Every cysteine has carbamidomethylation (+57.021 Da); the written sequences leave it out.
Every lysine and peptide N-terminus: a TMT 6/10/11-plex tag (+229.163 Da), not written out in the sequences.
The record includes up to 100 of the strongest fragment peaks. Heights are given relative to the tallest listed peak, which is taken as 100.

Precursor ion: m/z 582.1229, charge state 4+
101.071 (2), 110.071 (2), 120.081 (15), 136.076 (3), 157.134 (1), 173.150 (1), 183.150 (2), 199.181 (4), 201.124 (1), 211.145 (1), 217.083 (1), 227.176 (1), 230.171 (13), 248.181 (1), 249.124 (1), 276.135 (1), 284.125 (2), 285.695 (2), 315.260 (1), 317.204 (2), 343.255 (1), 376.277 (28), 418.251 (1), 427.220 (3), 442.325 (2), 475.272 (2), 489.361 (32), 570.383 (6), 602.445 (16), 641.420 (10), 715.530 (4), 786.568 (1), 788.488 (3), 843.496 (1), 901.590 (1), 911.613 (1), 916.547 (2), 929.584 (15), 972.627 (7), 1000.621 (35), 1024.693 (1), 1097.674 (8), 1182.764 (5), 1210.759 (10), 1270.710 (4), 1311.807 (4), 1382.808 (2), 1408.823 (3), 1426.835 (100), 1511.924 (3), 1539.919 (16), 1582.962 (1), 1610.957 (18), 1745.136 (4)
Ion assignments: y1 +K at 376.28; y2 +I at 489.36; y3 +I at 602.45; y4 +I at 715.53; y5 +A at 786.57; b1 +S at 317.20; b2 +T at 418.25; b3 +G at 475.27; b5 +PK at 929.58; b6 +A at 1000.62; b7 +P at 1097.67; b8 +I at 1210.76; b9 +T at 1311.81; b10 +D at 1426.84; b11 +I at 1539.92; b12 +A at 1610.96; b10-H2O at 1408.82; a5 at 901.59; a6 at 972.63; a8 at 1182.76; a11 at 1511.92; a12 at 1582.96; internal-PI-CO at 183.15; internal-II-CO at 199.18; internal-PI at 211.15; internal-TD at 217.08; internal-II at 227.18; internal-PITD at 427.22; intact tag at 230.17
Possible identities:
1. STGPKAPITDIAIIIK - very strong, 99%
Mods: only the fixed ones
Formula: C99[13C]12H192N21[15N]3O28
Error: -1.1 ppm
Share of listed intensity explained: 83%
Bond coverage: 14 of 15
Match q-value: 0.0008
Protein: DENN domain-containing protein 4C (DENND4C, Q5VZ89)
Location: 36-51
Protein's organism: Homo sapiens
Neutral mass: 2324.462 Da
Residues the ladder does not order: P4-K5

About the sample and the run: Sample origin: Homo sapiens. Digestion protease: trypsin. Measurements were performed with Q Exactive HF-X as the instrument. Fragment m/z values are singly charged equivalents where a charge could be assigned, and as recorded otherwise.